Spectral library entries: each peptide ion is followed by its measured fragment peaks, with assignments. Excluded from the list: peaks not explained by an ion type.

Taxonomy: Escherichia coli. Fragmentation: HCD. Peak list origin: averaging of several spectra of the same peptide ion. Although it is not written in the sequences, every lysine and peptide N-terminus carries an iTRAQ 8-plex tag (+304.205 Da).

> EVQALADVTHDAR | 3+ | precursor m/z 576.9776
101.072 45 Imm-Q
110.072 100 Imm-H
175.120 46 y1
246.158 76 y2
305.212 38 intact tag
434.256 89 b1
533.326 52 b2
599.294 23 y5
661.385 48 b3
698.366 23 y6
732.422 44 b4
813.393 24 y7
884.431 31 y8
Chance of being right: 99%

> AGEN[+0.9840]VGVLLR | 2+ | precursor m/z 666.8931
157.098 14 VG internal
158.093 14 y1-NH3
175.120 83 y1
271.178 15 y2-NH3
288.204 13 y2
305.210 21 intact tag
376.248 40 b1
557.380 13 y5
562.313 13 b3
656.448 100 y6
677.341 31 b4
771.477 20 y7
833.431 13 b6
932.497 11 b7
957.540 25 y9
1028.578 69 b8-NH3
Chance of being right: 99%

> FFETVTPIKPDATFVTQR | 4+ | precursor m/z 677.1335
101.072 16 Imm-Q
102.056 33 Imm-E
173.130 17 TV-CO internal
175.121 33 y1
201.126 23 TV internal
213.089 27 PD internal
305.212 47 intact tag
452.281 100 b1
599.352 43 b2
643.448 15 PIK internal
728.397 58 b3
733.924 24 y10^2
811.434 57 b4-H2O
822.455 39 y7
829.445 40 b4
838.993 53 y12^2
889.514 18 y13^2
1034.537 96 y9
Chance of being right: 99%

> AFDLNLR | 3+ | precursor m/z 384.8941
158.093 22 y1-NH3
175.120 63 y1
200.140 17 LN-CO internal
201.125 30 DL-CO internal
228.135 21 LN internal
229.120 9 DL internal
235.109 9 FD-CO internal
263.105 13 FD internal
271.179 17 y2-NH3
288.204 26 y2
305.211 16 intact tag
343.163 5 DLN internal
348.252 12 a1
376.250 100 b1
402.249 41 y3
515.334 54 y4
630.363 32 y5
638.347 12 b3
777.425 7 y6
Chance of being right: 99%